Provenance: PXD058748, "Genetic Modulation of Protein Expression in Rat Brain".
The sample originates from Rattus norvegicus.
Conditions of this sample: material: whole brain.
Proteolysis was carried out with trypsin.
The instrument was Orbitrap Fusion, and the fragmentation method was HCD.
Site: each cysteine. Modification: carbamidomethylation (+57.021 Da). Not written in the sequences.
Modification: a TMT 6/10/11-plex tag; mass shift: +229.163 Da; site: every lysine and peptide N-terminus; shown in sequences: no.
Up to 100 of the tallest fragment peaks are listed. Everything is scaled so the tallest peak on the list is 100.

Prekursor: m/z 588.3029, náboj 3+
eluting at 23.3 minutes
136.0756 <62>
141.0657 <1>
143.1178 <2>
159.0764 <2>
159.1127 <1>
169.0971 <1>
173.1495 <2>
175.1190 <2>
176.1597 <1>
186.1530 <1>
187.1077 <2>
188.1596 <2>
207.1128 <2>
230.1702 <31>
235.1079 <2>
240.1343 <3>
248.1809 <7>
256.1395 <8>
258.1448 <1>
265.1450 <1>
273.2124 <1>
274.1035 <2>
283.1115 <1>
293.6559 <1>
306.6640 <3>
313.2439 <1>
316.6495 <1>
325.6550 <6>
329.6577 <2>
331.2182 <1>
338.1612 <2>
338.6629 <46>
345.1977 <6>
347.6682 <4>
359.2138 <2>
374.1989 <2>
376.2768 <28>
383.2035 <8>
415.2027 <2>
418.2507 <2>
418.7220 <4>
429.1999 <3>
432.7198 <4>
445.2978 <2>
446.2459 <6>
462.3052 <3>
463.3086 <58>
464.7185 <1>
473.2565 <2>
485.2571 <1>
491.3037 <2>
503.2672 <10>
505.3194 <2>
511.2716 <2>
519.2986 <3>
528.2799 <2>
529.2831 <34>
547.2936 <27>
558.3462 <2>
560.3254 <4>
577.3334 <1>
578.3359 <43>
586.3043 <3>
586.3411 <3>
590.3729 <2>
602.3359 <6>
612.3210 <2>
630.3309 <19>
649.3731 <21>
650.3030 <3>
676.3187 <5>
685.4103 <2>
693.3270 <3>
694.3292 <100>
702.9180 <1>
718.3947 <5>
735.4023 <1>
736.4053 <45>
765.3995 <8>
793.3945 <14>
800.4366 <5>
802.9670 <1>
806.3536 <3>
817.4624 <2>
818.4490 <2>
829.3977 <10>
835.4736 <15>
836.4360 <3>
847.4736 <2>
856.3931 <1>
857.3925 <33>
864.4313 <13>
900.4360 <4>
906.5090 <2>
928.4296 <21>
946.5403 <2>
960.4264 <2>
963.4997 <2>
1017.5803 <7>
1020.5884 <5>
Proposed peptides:
  DTTM[Oxidation]YAVSADSK: confident, 99%
Chemical formula: C69[13C]8H125N15[15N]2O27S; Precursor mass error: +0.5 ppm; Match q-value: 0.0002
Annotated peaks: 376.2768 is y(1) +K; 463.3086 is y(2) +S; 578.3359 is y(3) +D; 649.3731 is y(4) +A; 736.4053 is y(5) +S; 835.4736 is y(6) +V; 906.5090 is y(7) +A; 345.1977 is b(1) +D; 446.2459 is b(2) +T; 547.2936 is b(3) +T; 694.3292 is b(4) +M[Oxidation]; 857.3925 is b(5) +Y; 928.4296 is b(6) +A; 445.2978 is y(2)-H2O; 560.3254 is y(3)-H2O; 718.3947 is y(5)-H2O; 817.4624 is y(6)-H2O; 818.4490 is y(6)-NH3; 529.2831 is b(3)-H2O; 630.3309 is b(4)-CH4SO; 676.3187 is b(4)-H2O; 793.3945 is b(5)-CH4SO; 864.4313 is b(6)-CH4SO; 963.4997 is b(7)-CH4SO; 418.2507 is a(2); 519.2986 is a(3); 829.3977 is a(5); 900.4360 is a(6); 141.0657 is internal SA-H2O; 159.0764 is internal SA; 159.1127 is internal VS-CO; 169.0971 is internal VS-H2O; 187.1077 is internal VS; 207.1128 is internal YA-CO; 235.1079 is internal YA; 240.1343 is internal AVS-H2O; 258.1448 is internal AVS; 274.1035 is internal SAD; 136.0756 is immonium Y; 230.1702 is cleaved tag